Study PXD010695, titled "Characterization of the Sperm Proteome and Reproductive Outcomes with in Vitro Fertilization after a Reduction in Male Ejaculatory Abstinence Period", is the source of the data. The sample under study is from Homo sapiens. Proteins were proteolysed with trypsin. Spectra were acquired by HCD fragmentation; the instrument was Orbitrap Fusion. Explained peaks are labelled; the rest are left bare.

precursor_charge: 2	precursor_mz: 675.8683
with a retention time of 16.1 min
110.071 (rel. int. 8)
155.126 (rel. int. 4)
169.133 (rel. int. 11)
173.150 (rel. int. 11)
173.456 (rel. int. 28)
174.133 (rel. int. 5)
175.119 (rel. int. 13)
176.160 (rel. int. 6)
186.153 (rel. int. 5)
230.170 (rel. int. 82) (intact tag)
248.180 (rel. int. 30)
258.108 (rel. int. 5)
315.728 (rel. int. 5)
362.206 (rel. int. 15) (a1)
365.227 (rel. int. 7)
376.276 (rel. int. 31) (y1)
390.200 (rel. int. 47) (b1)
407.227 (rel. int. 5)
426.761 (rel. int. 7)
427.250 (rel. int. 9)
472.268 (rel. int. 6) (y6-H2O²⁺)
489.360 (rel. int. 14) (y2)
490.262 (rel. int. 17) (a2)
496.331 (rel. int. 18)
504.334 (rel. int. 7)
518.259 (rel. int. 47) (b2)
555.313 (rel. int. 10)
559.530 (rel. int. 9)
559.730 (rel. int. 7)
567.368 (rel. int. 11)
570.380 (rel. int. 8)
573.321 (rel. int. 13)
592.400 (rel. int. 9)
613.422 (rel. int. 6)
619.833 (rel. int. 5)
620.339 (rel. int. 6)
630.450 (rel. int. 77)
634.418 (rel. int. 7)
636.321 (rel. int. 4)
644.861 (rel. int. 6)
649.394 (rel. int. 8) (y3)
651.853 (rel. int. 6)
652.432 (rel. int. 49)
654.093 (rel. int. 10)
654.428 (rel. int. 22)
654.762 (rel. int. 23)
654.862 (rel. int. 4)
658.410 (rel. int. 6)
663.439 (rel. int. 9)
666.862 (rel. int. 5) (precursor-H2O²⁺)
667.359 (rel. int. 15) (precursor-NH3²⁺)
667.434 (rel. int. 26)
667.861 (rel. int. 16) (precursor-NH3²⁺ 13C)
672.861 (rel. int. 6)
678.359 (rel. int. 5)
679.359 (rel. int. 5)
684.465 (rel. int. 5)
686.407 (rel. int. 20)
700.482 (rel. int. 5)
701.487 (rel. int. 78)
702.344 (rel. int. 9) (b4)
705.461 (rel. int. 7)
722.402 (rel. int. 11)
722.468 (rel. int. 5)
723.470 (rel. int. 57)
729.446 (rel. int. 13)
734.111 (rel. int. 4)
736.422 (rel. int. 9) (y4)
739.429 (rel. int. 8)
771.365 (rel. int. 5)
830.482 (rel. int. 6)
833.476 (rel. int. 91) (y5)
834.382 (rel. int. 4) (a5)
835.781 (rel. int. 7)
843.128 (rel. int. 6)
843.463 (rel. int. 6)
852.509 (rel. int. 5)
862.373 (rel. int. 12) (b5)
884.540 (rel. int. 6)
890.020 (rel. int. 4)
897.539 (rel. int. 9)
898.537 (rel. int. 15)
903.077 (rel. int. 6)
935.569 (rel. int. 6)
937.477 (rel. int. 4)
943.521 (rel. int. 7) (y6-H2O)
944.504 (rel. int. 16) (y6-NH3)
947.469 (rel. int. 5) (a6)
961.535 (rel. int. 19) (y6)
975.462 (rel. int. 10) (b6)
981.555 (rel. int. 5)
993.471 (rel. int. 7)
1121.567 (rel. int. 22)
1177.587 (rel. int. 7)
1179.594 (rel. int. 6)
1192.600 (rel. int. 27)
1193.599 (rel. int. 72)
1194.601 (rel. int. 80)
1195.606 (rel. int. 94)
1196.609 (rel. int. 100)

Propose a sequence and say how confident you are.
[TMT6plex]-C[Carbamidomethyl]QPSC[Carbamidomethyl]LK[TMT6plex] (confidence 0.99)

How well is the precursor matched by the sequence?
Using the theoretical m/z of 675.8673, one obtains an error of +1.4 ppm.

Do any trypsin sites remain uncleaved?
Zero missed sites.